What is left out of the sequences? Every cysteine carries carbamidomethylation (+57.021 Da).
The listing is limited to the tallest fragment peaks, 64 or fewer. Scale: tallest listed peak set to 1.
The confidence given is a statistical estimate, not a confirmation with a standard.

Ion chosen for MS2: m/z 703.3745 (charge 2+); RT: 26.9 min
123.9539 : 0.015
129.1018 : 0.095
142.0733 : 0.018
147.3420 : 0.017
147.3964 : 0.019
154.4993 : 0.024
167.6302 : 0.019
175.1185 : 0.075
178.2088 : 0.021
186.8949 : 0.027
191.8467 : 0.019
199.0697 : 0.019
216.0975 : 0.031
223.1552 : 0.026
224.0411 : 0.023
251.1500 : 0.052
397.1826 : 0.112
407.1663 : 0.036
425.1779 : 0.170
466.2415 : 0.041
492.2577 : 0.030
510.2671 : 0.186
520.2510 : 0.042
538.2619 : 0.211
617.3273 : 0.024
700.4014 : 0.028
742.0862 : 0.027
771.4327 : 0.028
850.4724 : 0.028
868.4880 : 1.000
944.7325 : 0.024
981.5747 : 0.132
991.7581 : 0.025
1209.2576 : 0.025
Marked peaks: [(175.1185, "y1"), (700.4014, "y6"), (771.4327, "y7"), (868.4880, "y8"), (981.5747, "y9"), (425.1779, "b4"), (538.2619, "b5"), (850.4724, "y8-H2O"), (407.1663, "b4-H2O"), (520.2510, "b5-H2O"), (397.1826, "a4"), (510.2671, "a5"), (223.1552, "internal-HL-CO"), (251.1500, "internal-HL")]
Suggested sequence: TGEHLPAPTVIDR (0.90)
Theoretical neutral mass: 1404.7361 Da; Mass error: -1.2 ppm; Matched intensity: 80%; Bond coverage: 5 of 12; Organism: Flavobacterium johnsoniae; Neutral mass: 1404.734 Da; Order not fixed by the main ion series: T1-H4, P8-D12

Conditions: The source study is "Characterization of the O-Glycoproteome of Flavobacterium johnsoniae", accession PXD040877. organism=Flavobacterium johnsoniae UW101. The sample: strain: UW101; extract: SDS-PAGE gel bands, trypsin digest. The digestion used trypsin. Mass spectrometer: Orbitrap Fusion Lumos.